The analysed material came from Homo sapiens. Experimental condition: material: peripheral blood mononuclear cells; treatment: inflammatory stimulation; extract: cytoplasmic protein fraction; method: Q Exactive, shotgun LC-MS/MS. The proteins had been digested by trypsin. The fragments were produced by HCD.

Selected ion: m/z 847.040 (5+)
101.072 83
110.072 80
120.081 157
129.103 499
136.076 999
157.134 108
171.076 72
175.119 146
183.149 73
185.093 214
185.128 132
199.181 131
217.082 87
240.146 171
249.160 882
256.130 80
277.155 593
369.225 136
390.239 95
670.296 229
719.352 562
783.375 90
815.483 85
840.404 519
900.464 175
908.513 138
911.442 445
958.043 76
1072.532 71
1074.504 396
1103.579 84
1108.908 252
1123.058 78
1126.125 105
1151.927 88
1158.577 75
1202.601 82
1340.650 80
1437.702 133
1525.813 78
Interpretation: YLIATSEQPIAALHRDEWLRPEDLPIKYAGLSTC[Carbamidomethyl]FR selected as M+1
How sure: 70%
Alternatives: YLIATSEQ[Deamidated]PIAALHRDEWLRPEDLPIKYAGLSTC[Carbamidomethyl]FR, 20%
Source protein: Serine--tRNA ligase, cytoplasmic (SARS1, P49591) | Position in protein: 267-302 | Organism: Homo sapiens | Observed mass: 4230.164 Da (M+1 peak)
Fragment annotation for the first candidate: Q immonium 101.072; H immonium 110.072; F immonium 120.081; Y immonium 136.076; internal-IA-CO 157.134; y1 175.119; internal-IA 185.128; internal-SE 217.082; a2 249.160; b2 277.155; b3 390.239; y5 670.296; y6 783.375; y7 840.404; y8 911.442; y9 1074.504; y28+++ 1108.908; y10 1202.601; y13 1525.813